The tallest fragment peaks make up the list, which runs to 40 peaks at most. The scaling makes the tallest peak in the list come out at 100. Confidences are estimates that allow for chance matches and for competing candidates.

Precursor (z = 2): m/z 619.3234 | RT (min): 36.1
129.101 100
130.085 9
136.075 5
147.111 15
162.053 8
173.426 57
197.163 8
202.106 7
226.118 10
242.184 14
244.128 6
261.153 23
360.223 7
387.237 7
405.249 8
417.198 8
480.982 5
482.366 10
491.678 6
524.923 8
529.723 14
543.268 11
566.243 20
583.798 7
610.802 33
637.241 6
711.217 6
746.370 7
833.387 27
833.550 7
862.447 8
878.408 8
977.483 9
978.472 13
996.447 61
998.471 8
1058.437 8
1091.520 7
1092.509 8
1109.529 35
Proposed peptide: KLYSEEQVNK
Certainty: secure, 99%
Chemical formula: C54H88N14O19
Calculated mass: 1236.6350 Da
Intensity explained: 63%
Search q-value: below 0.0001
Source protein: DUF4177 domain-containing protein (CLOSTASPAR_00906, C0CVA5)
Order not shown by the fragments: E5-Q7
Fragment matches: 129.10 -> y1-H2O+, 130.09 -> y1-NH3+, 136.08 -> imm(Y), 147.11 -> y1+, 242.18 -> b2+, 244.13 -> y2-NH3+, 261.15 -> y2+, 360.22 -> y3+, 387.24 -> b3-H2O+, 405.25 -> b3+, 417.20 -> y7++, 610.80 -> precursor-NH3++, 746.37 -> y6+, 833.39 -> y7+, 878.41 -> b7+, 977.48 -> b8+, 996.45 -> y8+, 1091.52 -> b9+, 1092.51 -> y9-NH3+, 1109.53 -> y9+

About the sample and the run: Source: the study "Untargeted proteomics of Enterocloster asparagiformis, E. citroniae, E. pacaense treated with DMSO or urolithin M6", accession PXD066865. Sample conditions: material: cell lysate; treatment: vehicle (DMSO); time: 4 h. Digest: trypsin. Instrument: Orbitrap Fusion.